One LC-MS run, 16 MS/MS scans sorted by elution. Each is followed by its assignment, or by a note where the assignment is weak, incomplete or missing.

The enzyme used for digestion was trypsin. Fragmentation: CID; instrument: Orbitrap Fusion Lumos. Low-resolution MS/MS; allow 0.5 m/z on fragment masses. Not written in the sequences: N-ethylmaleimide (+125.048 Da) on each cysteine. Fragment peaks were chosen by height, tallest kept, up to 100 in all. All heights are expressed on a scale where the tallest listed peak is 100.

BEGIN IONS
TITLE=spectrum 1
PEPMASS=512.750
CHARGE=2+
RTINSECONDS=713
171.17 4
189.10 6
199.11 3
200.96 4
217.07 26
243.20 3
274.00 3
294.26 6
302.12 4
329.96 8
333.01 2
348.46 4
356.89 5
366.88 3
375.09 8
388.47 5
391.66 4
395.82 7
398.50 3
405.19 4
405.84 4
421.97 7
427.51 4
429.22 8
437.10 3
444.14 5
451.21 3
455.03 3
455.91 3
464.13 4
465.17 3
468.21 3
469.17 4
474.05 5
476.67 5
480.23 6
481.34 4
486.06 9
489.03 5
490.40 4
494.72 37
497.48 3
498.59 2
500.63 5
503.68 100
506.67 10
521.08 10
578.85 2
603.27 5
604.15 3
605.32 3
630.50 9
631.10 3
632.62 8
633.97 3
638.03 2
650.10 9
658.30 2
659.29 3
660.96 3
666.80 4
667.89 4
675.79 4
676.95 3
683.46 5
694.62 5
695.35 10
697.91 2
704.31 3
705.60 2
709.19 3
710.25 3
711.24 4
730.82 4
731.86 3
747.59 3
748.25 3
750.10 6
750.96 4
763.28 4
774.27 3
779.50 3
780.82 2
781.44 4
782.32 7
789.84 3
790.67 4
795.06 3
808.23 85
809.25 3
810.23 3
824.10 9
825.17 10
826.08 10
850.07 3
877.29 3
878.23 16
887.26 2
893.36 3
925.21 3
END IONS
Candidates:
  SEGTEVQFK (confidence 0.95)
Calculated mass: 1023.4873 Da; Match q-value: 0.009
Identified fragments: [(521.08, "y_4"), (650.10, "y_5"), (808.23, "y_7"), (217.07, "b_2"), (274.00, "b_3"), (375.09, "b_4"), (878.23, "b_8"), (486.06, "b_5-H2O"), (503.68, "precursor-H2O^2"), (809.25, "y_7+i")]

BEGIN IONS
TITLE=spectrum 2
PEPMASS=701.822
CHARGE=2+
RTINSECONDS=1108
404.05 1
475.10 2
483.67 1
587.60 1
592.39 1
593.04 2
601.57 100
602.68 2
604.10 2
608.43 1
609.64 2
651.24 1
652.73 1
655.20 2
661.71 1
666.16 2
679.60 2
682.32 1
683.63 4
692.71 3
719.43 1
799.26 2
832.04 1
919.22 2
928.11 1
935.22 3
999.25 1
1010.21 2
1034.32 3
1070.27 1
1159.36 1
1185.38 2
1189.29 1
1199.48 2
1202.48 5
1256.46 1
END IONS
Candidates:
  AEPDASEVEAAEGK (confidence 0.98)
Calculated mass: 1401.6260 Da; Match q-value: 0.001
Identified fragments: [(1202.48, "y_12"), (601.57, "y_12^2"), (666.16, "y_13^2"), (692.71, "precursor-H2O^2")]

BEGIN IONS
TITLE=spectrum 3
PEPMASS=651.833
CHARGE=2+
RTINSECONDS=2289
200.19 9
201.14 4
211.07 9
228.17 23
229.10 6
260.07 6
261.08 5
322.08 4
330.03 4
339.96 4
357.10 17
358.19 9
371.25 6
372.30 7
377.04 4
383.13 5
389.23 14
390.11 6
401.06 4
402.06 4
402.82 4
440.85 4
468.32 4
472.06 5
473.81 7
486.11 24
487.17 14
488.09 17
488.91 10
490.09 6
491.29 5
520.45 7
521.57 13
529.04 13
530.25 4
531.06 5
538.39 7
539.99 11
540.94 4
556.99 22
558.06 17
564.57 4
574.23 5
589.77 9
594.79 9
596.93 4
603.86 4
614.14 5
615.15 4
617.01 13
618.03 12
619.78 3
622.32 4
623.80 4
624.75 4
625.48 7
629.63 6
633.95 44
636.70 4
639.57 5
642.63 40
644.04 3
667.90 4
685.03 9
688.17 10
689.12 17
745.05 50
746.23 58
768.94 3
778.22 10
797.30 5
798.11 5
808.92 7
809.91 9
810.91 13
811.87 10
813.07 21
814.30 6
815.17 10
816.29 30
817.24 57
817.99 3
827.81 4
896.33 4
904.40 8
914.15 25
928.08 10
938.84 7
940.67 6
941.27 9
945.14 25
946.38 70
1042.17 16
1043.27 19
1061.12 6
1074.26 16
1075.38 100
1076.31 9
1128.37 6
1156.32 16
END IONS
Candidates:
  MEDIQPTVELK (confidence 0.90)
Calculated mass: 1301.6537 Da; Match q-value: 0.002
Identified fragments: [(260.07, "y_2"), (389.23, "y_3"), (488.09, "y_4"), (1042.17, "y_9"), (521.57, "y_9^2"), (617.01, "b_5"), (815.17, "b_7"), (914.15, "b_8"), (1043.27, "b_9"), (1156.32, "b_10"), (798.11, "b_7-NH3"), (896.33, "b_8-H2O"), (642.63, "precursor-H2O^2")]

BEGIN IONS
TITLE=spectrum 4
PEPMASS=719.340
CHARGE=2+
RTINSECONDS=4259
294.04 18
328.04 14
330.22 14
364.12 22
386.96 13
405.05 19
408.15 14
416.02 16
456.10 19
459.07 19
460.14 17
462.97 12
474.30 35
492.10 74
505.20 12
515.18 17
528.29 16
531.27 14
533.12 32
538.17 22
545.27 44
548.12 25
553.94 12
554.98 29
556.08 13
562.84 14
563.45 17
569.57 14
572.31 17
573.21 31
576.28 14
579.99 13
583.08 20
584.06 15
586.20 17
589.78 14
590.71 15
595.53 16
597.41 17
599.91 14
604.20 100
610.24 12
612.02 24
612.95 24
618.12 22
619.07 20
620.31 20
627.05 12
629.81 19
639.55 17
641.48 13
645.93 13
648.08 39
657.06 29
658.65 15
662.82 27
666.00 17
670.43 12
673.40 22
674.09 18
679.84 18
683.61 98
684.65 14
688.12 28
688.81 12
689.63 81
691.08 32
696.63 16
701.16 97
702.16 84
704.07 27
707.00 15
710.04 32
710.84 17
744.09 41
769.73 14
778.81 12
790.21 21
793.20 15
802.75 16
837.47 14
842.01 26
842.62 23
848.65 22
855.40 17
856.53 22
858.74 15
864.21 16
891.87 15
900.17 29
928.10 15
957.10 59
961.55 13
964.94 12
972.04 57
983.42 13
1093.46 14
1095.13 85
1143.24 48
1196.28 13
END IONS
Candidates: unknown

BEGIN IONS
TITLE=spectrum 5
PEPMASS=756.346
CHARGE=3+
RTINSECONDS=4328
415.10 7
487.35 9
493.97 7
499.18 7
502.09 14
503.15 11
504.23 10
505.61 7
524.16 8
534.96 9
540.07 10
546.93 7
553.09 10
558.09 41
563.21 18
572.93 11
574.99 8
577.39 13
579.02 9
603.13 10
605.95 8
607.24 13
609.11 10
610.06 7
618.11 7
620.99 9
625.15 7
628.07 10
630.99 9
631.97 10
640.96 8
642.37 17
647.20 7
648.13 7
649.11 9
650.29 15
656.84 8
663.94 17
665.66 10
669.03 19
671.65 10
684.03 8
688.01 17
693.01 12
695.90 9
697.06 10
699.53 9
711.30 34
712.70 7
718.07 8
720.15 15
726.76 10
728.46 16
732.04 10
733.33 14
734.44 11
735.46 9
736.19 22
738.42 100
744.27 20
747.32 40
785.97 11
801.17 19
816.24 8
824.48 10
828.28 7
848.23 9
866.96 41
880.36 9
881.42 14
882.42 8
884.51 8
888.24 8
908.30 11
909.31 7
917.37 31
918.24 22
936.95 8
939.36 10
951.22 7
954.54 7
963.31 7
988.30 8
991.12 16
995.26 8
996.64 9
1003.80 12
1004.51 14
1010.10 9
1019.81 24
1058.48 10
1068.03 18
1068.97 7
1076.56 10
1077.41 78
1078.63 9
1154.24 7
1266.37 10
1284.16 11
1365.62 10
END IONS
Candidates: unassigned

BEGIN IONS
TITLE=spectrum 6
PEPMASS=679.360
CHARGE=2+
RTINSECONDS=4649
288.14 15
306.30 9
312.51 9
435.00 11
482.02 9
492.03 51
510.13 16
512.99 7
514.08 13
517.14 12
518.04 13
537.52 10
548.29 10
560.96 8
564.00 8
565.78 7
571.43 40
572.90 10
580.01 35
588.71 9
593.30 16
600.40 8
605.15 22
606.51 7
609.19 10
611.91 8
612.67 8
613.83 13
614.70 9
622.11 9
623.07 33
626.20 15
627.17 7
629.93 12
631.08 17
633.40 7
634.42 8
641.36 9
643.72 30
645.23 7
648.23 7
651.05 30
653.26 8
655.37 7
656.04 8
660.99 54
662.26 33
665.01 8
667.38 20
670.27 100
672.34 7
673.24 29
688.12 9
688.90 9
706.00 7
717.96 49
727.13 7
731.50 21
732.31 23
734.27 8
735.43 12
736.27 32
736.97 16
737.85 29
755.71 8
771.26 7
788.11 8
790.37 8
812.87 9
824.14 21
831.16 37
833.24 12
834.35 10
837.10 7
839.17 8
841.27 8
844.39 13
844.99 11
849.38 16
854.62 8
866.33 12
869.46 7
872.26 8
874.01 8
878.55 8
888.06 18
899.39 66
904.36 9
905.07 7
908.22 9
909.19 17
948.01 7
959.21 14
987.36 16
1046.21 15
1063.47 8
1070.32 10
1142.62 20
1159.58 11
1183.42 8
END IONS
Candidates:
  QSPDVILLGEMR (confidence 0.95)
Calculated mass: 1356.7071 Da; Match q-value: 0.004
Identified fragments: [(435.00, "y_3"), (492.03, "y_4"), (605.15, "y_5"), (717.96, "y_6"), (831.16, "y_7"), (1142.62, "y_10"), (866.33, "b_8"), (1183.42, "b_11"), (510.13, "b_5-NH3"), (622.11, "b_6-H2O"), (736.27, "b_7-NH3"), (849.38, "b_8-NH3"), (670.27, "precursor-H2O^2")]

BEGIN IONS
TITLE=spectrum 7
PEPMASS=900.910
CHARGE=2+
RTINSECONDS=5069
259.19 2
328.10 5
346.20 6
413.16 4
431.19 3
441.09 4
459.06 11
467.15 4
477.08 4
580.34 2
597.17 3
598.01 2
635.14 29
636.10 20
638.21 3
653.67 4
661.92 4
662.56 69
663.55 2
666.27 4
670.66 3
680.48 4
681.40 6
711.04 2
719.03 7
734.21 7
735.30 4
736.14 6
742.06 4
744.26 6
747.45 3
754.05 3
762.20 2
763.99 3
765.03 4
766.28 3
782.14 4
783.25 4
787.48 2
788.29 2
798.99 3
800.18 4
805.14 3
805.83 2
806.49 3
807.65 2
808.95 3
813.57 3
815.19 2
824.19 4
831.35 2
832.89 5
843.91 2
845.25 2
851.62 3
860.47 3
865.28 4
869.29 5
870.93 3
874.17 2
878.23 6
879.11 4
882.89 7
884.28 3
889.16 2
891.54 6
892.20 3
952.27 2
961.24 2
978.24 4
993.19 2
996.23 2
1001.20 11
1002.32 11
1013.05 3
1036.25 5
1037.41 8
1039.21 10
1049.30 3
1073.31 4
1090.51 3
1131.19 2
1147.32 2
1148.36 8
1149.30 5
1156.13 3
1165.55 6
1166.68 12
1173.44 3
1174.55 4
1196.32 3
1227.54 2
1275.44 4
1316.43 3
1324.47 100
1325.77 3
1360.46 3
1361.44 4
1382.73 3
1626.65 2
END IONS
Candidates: not identified

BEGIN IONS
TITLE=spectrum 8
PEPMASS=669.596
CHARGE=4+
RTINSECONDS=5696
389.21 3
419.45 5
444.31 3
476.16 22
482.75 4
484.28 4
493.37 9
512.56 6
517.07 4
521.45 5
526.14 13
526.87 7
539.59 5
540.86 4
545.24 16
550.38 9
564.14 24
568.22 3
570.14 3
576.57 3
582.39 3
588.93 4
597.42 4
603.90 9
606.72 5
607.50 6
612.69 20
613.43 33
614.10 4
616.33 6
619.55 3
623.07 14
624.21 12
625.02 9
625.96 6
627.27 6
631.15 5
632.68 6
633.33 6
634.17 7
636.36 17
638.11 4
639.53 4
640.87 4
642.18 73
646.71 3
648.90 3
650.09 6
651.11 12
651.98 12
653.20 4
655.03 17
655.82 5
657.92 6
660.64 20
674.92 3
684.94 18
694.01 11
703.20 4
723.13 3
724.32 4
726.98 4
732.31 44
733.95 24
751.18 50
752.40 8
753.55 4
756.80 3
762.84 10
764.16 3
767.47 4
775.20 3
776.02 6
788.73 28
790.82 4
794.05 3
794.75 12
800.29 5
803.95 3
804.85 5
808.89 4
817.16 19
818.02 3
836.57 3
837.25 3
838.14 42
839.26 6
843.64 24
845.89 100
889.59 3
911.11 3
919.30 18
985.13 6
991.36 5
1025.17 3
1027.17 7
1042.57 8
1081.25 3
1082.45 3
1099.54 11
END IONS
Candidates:
  HVQGTMRPEVLTNLGGFSGAFSLEK (confidence 0.98)
Calculated mass: 2674.3537 Da; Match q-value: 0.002
Identified fragments: [(476.16, "y_4"), (623.07, "y_5"), (694.01, "y_6"), (751.18, "y_7"), (838.14, "y_8"), (493.37, "y_9^2"), (1042.57, "y_10"), (1099.54, "y_11"), (550.38, "y_11^2"), (732.31, "b_13^2"), (788.73, "b_14^2"), (817.16, "b_15^2"), (545.24, "b_15^3"), (845.89, "b_16^2"), (919.30, "b_17^2"), (613.43, "b_17^3"), (642.18, "b_18^3"), (684.94, "b_20^3"), (839.26, "y_8+i")]

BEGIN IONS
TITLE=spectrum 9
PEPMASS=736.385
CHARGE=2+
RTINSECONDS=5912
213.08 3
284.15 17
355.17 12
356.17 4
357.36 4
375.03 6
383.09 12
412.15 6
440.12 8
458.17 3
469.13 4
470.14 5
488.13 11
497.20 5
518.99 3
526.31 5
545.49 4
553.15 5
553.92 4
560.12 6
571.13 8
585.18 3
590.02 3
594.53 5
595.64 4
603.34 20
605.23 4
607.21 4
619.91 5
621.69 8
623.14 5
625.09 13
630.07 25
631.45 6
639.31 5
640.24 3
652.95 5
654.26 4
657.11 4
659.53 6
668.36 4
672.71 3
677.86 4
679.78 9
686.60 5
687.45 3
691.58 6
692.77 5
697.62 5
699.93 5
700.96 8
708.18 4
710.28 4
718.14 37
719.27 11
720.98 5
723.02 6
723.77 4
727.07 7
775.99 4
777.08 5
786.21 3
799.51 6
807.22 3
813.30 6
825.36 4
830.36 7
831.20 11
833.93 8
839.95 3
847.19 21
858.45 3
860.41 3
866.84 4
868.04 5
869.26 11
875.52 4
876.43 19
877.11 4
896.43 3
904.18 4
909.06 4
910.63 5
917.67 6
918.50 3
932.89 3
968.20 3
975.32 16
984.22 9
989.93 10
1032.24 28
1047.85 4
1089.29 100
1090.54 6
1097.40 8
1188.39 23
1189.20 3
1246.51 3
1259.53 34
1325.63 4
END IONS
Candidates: none found

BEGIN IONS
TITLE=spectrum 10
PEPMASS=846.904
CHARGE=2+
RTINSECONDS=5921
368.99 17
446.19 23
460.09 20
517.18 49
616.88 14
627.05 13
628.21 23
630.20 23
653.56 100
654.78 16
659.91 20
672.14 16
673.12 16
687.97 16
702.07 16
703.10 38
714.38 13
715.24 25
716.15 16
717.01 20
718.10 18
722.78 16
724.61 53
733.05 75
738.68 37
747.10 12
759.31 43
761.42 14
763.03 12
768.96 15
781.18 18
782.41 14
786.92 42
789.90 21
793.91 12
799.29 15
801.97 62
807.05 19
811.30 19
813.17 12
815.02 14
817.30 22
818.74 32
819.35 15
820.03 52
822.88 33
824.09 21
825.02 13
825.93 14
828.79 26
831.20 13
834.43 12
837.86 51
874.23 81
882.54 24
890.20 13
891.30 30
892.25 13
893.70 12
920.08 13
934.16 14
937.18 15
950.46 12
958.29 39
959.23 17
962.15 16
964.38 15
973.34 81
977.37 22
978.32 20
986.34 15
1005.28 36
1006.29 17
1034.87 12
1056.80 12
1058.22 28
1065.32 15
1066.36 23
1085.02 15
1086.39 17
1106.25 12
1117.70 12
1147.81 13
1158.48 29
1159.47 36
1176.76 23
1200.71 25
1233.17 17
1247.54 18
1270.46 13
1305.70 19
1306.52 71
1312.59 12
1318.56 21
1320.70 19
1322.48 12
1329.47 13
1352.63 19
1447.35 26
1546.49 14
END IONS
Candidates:
  TDM[+15.9949]ENLVDEIAAEVK (confidence 0.99)
Calculated mass: 1691.7924 Da; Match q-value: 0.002
Identified fragments: [(446.19, "y_4"), (517.18, "y_5"), (630.20, "y_6"), (759.31, "y_7"), (874.23, "y_8"), (973.34, "y_9"), (1086.39, "y_10"), (1329.47, "y_12"), (738.68, "y_13^2"), (819.35, "b_7"), (934.16, "b_8"), (1247.54, "b_11"), (1318.56, "b_12"), (1546.49, "b_14"), (702.07, "b_6-H2O"), (703.10, "b_6-NH3"), (837.86, "precursor-H2O^2")]

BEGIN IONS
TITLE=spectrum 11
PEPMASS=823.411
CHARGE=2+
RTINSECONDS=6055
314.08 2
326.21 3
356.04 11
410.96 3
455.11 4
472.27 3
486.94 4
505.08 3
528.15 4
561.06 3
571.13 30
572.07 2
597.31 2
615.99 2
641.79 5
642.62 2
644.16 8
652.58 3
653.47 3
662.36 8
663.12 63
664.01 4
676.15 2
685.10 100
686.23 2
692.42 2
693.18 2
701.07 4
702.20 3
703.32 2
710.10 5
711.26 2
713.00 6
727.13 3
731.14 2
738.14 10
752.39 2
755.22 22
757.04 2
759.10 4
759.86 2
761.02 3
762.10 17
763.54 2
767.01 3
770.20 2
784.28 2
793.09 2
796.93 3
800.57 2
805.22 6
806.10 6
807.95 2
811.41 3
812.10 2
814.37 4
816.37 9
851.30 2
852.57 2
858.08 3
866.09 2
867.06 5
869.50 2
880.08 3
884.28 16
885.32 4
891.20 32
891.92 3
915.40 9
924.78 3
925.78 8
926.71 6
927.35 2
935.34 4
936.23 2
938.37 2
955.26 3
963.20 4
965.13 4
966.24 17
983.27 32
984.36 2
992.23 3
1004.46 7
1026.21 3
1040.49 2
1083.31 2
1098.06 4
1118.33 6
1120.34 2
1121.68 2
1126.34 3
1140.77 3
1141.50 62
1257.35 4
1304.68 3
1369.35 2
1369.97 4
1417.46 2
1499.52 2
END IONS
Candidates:
  EFPMPEVGDGDILVK (confidence 0.85)
Calculated mass: 1644.8069 Da; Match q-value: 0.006
Identified fragments: [(472.27, "y_4"), (644.16, "y_6"), (816.37, "y_8"), (915.40, "y_9"), (1141.50, "y_11"), (571.13, "y_11^2"), (685.10, "y_13^2"), (505.08, "b_4"), (731.14, "b_6"), (356.04, "b_3-H2O")]

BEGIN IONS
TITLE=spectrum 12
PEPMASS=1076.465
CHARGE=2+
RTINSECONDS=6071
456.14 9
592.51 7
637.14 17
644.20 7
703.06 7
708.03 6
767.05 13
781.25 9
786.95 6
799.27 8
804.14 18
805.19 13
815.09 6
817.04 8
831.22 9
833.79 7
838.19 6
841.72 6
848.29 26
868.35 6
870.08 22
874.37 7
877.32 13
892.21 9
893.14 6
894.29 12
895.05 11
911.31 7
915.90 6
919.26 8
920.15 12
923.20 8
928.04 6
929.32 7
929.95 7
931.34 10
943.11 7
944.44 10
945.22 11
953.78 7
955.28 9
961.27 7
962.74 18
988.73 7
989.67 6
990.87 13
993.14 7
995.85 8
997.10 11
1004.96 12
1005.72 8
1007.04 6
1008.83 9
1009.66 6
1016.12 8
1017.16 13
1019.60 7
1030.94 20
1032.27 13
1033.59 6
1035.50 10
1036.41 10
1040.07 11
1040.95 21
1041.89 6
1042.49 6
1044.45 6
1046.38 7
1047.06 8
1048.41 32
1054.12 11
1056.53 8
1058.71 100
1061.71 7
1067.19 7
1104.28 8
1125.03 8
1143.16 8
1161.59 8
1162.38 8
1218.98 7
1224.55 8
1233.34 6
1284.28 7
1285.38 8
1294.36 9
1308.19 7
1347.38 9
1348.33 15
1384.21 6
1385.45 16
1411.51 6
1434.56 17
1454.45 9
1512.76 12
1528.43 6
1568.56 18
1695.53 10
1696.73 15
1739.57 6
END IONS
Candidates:
  INCGAGGTESQDWASMLMR (confidence 0.90)
Calculated mass: 2150.9183 Da; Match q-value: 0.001
Identified fragments: [(637.14, "y_5"), (894.29, "y_7"), (1224.55, "y_10"), (1454.45, "y_12"), (1568.56, "y_14"), (1696.73, "y_16"), (962.74, "y_17^2"), (456.14, "b_3"), (799.27, "b_8"), (877.32, "y_7-NH3"), (781.25, "b_8-H2O"), (911.31, "b_9-NH3")]

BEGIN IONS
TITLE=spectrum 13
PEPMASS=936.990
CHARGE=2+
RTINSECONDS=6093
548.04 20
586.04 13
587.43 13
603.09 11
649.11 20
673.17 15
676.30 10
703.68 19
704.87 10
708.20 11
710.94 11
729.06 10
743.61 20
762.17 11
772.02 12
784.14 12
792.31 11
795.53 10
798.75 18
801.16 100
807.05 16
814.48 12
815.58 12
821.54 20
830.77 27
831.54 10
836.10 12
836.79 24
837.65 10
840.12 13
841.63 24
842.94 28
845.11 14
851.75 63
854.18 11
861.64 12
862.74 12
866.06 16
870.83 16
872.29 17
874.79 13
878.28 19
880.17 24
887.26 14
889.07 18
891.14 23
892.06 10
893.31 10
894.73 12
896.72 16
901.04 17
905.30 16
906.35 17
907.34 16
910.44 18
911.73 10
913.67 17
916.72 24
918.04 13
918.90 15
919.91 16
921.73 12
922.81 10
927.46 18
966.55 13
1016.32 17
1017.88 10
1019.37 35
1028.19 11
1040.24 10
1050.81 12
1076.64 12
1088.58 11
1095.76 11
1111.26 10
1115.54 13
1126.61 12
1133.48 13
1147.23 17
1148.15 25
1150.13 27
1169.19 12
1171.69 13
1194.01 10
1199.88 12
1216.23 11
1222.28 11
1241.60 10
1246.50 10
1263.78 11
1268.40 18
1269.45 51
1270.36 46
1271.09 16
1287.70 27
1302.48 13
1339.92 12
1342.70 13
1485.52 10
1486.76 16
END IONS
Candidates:
  VATPLQLMGAEITGQTDK (confidence 0.90)
Calculated mass: 1871.9663 Da; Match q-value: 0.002
Identified fragments: [(548.04, "y_5"), (649.11, "y_6"), (762.17, "y_7"), (891.14, "y_8"), (1019.37, "y_10"), (801.16, "y_15^2"), (851.75, "y_16^2"), (854.18, "b_8"), (1111.26, "b_11"), (893.31, "b_9-H2O"), (892.06, "y_8+i")]

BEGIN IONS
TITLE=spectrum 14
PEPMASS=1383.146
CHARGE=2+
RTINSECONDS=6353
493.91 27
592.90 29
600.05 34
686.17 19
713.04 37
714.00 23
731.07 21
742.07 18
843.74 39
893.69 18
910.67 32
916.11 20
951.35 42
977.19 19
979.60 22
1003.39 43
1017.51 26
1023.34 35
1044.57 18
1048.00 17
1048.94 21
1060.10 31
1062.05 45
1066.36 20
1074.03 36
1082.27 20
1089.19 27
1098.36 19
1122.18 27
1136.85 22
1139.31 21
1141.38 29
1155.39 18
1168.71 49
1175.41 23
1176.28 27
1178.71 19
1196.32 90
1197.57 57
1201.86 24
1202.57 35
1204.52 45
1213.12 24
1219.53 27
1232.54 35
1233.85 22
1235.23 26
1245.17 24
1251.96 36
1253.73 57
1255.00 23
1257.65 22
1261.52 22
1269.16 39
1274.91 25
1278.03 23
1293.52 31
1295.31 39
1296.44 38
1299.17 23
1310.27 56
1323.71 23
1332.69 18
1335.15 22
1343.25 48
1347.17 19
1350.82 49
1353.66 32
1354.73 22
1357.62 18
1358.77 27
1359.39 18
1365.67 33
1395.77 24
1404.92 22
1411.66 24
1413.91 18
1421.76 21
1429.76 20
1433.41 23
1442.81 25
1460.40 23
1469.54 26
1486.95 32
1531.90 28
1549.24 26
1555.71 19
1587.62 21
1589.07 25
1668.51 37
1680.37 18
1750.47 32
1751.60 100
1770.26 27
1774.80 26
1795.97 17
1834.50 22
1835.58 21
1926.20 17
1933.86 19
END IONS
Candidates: none found

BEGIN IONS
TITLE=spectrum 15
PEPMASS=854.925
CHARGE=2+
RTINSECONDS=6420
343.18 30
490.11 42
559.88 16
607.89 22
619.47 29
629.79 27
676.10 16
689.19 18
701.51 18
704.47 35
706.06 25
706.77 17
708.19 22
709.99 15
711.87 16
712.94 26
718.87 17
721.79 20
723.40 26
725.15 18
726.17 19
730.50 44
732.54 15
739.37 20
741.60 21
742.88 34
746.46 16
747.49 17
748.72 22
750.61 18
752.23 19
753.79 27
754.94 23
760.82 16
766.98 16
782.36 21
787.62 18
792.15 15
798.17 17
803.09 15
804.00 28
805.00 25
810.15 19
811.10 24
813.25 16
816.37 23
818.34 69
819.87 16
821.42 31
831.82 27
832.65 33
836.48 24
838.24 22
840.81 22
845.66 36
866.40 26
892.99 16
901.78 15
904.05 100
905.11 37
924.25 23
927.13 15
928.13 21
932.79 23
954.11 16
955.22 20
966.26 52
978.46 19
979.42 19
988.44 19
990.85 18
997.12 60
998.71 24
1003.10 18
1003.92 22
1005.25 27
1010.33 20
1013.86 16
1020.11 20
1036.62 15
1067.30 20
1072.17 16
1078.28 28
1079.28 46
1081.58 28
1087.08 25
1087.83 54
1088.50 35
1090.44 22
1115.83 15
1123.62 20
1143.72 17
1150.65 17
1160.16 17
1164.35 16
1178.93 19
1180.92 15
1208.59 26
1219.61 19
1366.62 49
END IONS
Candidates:
  NDAEEAIIFSEFPVK (confidence 0.60)
Identified fragments: [(343.18, "y_3"), (490.11, "y_4"), (706.06, "y_6"), (966.26, "y_8"), (1079.28, "y_9"), (704.47, "y_12^2"), (742.88, "b_7"), (1090.44, "b_10"), (1366.62, "b_12"), (689.19, "y_6-NH3"), (725.15, "b_7-H2O"), (726.17, "b_7-NH3"), (838.24, "b_8-H2O"), (845.66, "precursor-H2O^2")]

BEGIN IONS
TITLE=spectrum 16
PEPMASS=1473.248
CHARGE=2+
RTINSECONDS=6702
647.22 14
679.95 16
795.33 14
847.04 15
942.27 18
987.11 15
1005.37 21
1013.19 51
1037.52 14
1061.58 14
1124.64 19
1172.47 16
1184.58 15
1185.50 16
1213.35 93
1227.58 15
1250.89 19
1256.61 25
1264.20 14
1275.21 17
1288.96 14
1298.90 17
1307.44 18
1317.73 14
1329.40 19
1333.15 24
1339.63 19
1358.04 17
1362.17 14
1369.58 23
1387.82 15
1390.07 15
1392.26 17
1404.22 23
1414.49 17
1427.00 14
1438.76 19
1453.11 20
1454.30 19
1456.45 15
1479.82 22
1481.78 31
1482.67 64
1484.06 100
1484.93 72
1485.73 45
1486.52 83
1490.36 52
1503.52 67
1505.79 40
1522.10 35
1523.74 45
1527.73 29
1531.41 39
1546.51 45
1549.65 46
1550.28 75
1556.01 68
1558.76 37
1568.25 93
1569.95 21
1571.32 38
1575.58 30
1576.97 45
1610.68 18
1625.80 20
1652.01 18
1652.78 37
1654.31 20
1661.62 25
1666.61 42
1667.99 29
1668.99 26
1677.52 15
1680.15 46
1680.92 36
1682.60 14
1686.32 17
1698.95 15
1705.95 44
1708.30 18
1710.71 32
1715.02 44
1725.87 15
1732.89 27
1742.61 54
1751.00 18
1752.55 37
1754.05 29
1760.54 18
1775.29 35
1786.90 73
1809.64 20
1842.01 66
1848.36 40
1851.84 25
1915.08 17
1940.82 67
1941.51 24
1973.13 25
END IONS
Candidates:
  LSVYISGADVVVNTASGVSLAFDGDSFVR (confidence 0.90)
Calculated mass: 2944.4818 Da; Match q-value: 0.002
Identified fragments: [(679.95, "y_6"), (795.33, "y_7"), (942.27, "y_8"), (1013.19, "y_9"), (1213.35, "y_11"), (1369.58, "y_13"), (1456.45, "y_14"), (1527.73, "y_15"), (1742.61, "y_17"), (1842.01, "y_18"), (1940.82, "y_19"), (1005.37, "b_10"), (1317.73, "b_13"), (1732.89, "b_18"), (1610.68, "y_16-H2O"), (1185.50, "b_12-H2O or y_24^2")]